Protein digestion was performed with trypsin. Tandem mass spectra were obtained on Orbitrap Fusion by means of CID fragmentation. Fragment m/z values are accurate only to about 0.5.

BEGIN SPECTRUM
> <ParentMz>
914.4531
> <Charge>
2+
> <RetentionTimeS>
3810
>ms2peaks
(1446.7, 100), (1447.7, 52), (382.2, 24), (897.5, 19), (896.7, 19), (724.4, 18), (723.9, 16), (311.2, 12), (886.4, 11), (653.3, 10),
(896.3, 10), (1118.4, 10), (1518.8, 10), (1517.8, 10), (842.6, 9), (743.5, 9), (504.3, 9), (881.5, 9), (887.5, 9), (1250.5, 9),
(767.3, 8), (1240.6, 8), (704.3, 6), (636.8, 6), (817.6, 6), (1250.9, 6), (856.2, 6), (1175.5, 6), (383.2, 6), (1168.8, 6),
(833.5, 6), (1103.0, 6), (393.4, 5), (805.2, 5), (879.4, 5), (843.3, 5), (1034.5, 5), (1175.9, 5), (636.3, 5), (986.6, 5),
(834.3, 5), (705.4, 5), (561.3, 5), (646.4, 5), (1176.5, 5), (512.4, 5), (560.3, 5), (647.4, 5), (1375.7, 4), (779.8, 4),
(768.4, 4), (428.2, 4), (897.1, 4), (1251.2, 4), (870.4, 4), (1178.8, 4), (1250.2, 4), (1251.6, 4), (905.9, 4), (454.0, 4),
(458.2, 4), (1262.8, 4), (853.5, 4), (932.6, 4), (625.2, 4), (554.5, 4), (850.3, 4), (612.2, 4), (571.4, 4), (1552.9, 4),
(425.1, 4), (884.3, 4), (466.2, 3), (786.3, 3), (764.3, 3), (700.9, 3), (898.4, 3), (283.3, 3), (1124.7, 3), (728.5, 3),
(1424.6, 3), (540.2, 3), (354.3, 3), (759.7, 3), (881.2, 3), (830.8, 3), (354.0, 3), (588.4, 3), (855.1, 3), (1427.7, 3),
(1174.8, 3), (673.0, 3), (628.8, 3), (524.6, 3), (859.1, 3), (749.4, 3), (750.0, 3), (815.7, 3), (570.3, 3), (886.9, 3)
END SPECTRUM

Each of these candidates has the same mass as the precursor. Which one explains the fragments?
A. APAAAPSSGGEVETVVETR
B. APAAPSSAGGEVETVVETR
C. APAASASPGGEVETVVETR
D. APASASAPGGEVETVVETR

Candidate A, APAAAPSSGGEVETVVETR. The number of matched b and y ions is 22 for A, 18 for B, 19 for C and 16 for D.

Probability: 99%
Fragment ions:
283.3  a4
311.2  b4
382.2  b5
383.2  b5+i
504.3  y4
653.3  b8
704.3  y6
723.9  y14^2
749.4  b10-H2O
767.3  b10
768.4  b10+i
833.5  y7
896.3  b11
932.6  y8
1118.4  y10
1175.5  y11
1446.7  y14
1447.7  y14+i
1517.8  y15
1518.8  y15+i